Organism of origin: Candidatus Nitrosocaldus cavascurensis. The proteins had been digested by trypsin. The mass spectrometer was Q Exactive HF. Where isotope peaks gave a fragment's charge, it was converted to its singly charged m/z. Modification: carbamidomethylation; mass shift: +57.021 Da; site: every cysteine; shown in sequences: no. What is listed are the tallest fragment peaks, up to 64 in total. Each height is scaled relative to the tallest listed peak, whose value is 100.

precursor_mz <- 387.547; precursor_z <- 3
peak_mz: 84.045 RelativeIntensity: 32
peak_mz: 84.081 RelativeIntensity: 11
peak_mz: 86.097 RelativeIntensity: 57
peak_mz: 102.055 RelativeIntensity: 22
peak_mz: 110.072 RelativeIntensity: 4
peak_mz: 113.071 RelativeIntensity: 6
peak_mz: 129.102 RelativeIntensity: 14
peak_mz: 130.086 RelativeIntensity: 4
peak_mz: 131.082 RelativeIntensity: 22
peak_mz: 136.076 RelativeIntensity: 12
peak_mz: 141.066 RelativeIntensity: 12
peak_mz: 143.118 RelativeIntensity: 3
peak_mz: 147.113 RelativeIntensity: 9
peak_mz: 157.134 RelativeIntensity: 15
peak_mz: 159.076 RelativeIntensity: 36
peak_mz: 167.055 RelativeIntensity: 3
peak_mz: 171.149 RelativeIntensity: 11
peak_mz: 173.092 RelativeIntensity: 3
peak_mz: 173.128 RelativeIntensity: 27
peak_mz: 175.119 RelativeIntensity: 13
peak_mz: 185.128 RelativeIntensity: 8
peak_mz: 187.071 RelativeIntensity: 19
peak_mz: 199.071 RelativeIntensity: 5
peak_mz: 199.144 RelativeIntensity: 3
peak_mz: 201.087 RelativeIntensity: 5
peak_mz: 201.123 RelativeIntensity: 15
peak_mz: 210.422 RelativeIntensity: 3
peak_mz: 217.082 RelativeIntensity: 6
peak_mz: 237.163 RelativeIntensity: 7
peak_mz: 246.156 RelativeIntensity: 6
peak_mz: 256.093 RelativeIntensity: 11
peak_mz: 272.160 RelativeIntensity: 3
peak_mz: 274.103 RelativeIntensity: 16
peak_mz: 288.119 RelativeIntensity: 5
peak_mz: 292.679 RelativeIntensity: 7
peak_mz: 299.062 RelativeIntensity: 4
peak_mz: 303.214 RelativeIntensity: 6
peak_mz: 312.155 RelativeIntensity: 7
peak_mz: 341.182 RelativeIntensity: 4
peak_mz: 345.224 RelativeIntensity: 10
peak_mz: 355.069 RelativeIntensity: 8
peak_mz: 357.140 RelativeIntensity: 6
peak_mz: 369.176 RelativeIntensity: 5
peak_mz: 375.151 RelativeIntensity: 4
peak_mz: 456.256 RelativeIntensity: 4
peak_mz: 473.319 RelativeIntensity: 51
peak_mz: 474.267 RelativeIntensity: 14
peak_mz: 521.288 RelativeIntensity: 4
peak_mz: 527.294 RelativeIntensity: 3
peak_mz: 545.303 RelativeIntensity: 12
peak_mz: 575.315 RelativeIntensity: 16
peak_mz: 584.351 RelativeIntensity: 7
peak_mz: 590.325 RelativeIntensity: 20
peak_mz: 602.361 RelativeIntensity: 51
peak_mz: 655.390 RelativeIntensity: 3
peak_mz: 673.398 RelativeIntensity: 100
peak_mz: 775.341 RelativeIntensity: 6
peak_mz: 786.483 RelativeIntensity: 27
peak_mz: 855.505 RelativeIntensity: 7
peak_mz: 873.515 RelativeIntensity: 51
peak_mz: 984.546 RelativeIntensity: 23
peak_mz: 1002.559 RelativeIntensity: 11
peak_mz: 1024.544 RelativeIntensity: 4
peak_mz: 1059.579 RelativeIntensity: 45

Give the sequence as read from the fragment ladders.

With a charge of 3+, the precursor at m/z 387.547 amounts to 1159.619 Da as a neutral molecule.

y series, read from the C-terminus, beginning at water plus a proton (19.018):
y1 147.113: +128.095 = K
y2 303.214: +156.101 = R
y4 473.319: +170.105 = a mass that would fit A + V, or G + L/I
y5 602.361: +129.042 = E
y6 673.398: +71.037 = A
y7 786.483: +113.085 = L/I
y8 873.515: +87.032 = S
y9 1002.559: +129.044 = E
y10 1059.579: +57.020 = G
Going from the last y ion to the whole peptide (MH+): 101.05 = T

b series from the N-terminal end, starting value H+ (1.007):
b2 159.076: +158.069 = a mass that would fit A + S, or G + T
b3 288.119: +129.043 = E
b4 375.151: +87.032 = S

So far the sequence reads TGESLAE[170.105 Da]RK, with masses in place of the unread parts. Any L could be I.

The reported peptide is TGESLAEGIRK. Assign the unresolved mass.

170.105 = GI (calculated 170.106)
The peptide's calculated mass is 1159.620 Da.

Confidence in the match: 99%
What each peak is: y6 at 673.398; Imm-L/I at 86.097; y5 at 602.361; y4 at 473.319; y8 at 873.515; y10 at 1059.579; b2 at 159.076; Imm-E-H2O at 84.045; y7 at 786.483; int SL-CO at 173.128; y9-H2O at 984.546; a2 at 131.082; Imm-E at 102.055; int GE at 187.071; int GES at 274.103; int LA-CO at 157.134; int SL at 201.123; y1-H2O at 129.102; b2-H2O at 141.066; int GES-H2O at 256.093; y9 at 1002.559; Imm-K-NH3 at 84.081; y1 at 147.113; int LA at 185.128; y5-H2O(2+) at 292.679; y8-H2O at 855.505; y5-H2O at 584.351; y4(2+) at 237.163; b4-H2O at 357.140; int ES at 217.082; y2 at 303.214; int AE at 201.087; int ES-H2O at 199.071; b3 at 288.119; y1-NH3 at 130.086; int EGIR at 456.256; b4 at 375.151; y10-H2O(2+) at 521.288; int AE-CO at 173.092; int SLA at 272.160; y6-H2O at 655.390